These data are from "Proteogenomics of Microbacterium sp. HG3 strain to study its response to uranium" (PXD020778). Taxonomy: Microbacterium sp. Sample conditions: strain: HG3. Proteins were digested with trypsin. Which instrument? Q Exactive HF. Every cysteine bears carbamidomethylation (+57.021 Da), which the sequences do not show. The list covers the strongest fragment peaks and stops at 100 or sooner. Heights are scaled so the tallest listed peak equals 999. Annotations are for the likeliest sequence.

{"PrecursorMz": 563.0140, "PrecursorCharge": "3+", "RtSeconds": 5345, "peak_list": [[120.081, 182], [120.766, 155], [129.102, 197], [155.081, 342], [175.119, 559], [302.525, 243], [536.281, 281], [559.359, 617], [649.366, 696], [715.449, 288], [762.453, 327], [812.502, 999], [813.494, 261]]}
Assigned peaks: {"y1": 175.119, "y5": 559.359, "y7": 715.449, "y8": 812.502, "b5": 536.281, "b6": 649.366, "b7": 762.453, "int(PG)": 155.081}
ID: IGHDLLLLPGVTAVIR (strong, 90%)
Mods: none | Chemical formula: C78H135N21O20 | Monoisotopic mass: 1686.0192 Da | Cleavages seen: 7 of 15 | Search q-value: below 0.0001 | Stretches of unproven order: I1-L5, G10-V11, T12-I15